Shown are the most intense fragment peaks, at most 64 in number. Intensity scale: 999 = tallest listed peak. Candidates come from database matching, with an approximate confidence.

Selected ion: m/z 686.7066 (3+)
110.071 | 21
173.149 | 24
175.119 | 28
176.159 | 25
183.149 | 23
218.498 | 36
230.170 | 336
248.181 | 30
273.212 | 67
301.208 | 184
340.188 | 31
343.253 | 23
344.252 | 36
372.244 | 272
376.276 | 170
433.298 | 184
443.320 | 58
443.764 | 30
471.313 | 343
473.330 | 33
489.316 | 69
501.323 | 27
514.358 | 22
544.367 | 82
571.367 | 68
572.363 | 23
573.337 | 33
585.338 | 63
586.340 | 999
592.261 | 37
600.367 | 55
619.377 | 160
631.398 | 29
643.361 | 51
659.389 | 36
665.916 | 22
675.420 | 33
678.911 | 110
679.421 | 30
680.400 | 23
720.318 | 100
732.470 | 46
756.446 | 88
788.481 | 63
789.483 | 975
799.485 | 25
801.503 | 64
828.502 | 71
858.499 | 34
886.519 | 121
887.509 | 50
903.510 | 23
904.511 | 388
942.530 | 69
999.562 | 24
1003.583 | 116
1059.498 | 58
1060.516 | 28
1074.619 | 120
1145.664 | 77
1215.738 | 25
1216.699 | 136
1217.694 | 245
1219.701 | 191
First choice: (tmt)-SC(cam)DQPLEIPNGEIK(tmt) - 0.90
Elemental formula: C83[13C]8H150N20[15N]2O29S; Theoretical neutral mass: 2057.0869 Da; Precursor mass error: +5.4 ppm; Matched intensity: 13%; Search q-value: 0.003; Source protein: Complement factor H (Cfh, Q91YB6); Protein's organism: Rattus norvegicus; Precursor neutral mass: 2057.098 Da; Residues the ladder does not order: S1-D3, P5-E7, P9-N10, G11-I13
Peak annotations: {"376.276": "y1", "675.420": "y4", "886.519": "y6", "443.764": "y6++", "592.261": "b3", "720.318": "b4", "1059.498": "b7", "230.170": "tag ion"}

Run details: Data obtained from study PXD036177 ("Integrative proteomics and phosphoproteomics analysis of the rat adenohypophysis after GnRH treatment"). The analysed material came from Rattus norvegicus. Cleavage enzyme: trypsin. Run on Q Exactive HF, fragmented with HCD.